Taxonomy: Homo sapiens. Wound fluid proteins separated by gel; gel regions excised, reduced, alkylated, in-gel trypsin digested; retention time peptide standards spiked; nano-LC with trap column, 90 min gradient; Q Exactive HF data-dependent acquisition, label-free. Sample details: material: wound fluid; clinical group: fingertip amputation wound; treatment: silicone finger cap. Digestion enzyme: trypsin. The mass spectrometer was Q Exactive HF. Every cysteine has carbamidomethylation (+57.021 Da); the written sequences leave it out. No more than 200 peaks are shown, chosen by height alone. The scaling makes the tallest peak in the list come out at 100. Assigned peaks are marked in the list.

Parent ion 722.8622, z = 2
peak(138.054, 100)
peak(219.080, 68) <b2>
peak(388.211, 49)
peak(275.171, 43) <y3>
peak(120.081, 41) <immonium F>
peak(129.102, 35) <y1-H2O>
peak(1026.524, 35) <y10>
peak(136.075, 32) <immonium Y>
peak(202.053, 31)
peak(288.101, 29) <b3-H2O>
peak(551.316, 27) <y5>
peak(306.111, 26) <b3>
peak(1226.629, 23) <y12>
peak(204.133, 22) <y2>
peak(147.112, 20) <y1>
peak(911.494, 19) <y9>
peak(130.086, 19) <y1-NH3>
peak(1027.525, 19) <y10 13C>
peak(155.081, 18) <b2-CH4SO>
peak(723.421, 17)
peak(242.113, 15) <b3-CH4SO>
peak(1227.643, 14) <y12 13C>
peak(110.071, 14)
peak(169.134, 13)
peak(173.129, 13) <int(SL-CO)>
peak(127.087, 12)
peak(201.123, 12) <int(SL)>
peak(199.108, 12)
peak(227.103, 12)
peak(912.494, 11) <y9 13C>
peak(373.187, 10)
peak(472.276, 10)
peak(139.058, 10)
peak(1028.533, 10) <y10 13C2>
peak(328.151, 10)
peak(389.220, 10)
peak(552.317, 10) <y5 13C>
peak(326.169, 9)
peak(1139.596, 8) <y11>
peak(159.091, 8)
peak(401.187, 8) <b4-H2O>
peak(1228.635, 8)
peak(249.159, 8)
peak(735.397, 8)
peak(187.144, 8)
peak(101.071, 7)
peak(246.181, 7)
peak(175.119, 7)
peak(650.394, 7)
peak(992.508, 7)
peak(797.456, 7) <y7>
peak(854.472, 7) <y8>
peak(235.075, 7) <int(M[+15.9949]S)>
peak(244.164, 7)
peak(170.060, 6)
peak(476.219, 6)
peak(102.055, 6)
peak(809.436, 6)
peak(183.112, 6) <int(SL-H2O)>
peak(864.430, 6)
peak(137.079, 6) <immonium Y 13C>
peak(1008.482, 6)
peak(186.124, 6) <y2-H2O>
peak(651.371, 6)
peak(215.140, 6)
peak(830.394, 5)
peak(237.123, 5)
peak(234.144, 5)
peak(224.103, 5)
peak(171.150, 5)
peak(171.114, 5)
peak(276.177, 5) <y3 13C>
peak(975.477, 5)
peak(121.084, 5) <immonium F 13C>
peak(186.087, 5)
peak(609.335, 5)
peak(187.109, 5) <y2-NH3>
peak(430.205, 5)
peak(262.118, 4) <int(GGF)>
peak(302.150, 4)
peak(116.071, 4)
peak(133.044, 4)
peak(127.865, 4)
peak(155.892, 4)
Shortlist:
1) AM[+15.9949]SLDGGFVYIAGK 99%
PTMs: oxidation on M2 | Molecular formula: C65H101N15O20S | Precursor error: +2.1 ppm | Explained intensity: 55% | Bonds covered: 10 of 13 | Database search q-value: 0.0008 | Order taken from the database: A1-M2, F8-V9, Y10-I11